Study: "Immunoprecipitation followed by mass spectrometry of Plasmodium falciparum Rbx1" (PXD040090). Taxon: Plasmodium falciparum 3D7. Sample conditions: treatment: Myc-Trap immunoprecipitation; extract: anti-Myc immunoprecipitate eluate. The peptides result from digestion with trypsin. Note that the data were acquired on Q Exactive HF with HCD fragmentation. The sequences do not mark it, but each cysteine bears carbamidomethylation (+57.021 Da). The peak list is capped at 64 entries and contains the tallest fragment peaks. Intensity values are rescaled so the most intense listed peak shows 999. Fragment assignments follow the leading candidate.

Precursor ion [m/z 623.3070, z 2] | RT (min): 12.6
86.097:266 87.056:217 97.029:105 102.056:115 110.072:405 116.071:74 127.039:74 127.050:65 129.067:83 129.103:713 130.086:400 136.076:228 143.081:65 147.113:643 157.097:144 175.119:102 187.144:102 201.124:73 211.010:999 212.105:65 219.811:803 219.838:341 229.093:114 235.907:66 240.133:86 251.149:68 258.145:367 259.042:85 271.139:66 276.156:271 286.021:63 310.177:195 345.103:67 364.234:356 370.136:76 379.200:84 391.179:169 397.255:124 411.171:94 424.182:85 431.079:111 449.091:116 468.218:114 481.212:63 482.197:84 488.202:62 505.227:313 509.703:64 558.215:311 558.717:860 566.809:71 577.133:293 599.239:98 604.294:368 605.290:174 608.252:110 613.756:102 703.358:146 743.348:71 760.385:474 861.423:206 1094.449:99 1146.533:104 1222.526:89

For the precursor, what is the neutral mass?
With 1.00728 as the proton mass, (m/z − 1.00728) × 2 = 1244.599 Da.

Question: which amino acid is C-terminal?
Lysine (K).

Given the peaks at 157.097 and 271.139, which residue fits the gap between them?
Observed 114.042, residue mass 114.043, matched to asparagine (N).

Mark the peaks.
Imm-N = 87.056; Imm-E = 102.056; a2 = 129.103; y1-NH3 = 130.086; y1 = 147.113; b2 = 157.097; y2-H2O = 258.145; b3 = 271.139; y2 = 276.156; y3 = 391.179; b5-H2O = 468.218; y4-NH3 = 488.202; y4 = 505.227; y5 = 604.294; y6 = 703.358; y7-NH3 = 743.348; y7 = 760.385; y8 = 861.423; y11 = 1146.533

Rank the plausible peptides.
* VGNNTGVVNDEK (prob. 99%)